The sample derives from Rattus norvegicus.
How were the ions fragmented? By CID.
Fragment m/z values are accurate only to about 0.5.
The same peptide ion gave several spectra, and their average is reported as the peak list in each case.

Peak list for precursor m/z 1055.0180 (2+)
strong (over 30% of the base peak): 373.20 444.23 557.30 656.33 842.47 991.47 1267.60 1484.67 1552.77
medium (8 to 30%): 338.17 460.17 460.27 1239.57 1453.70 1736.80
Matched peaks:
373.20,y_3 +PEK
460.27,y_4 +S
557.30,y_5 +P
656.33,y_6 +V
842.47,y_7 +W
338.17,b_3 +Q[Gln->pyro-Glu]II
991.47,b_9
1267.60,b_11 +YI
1453.70,b_12 +W
1552.77,b_13 +V
1736.80,b_15 +PS
1239.57,a_11
Possible sequences:
* Q[Gln->pyro-Glu]IIEDQSGHYIWVPSPEK (90%)
Mods: cyclisation to pyroglutamate on Q1 | Molecular formula: C97H141N23O30 | Calculated monoisotopic mass: 2108.0215 Da | Backbone bonds with an ion: 7 of 17 | Protein match: Disks large homolog 3 (Dlg3, Q62936) | Protein positions: 831-848 | Protein's organism: Rattus norvegicus | Order not shown by the fragments: Q1-I3, E4-H9, Y10-I11, P16-K18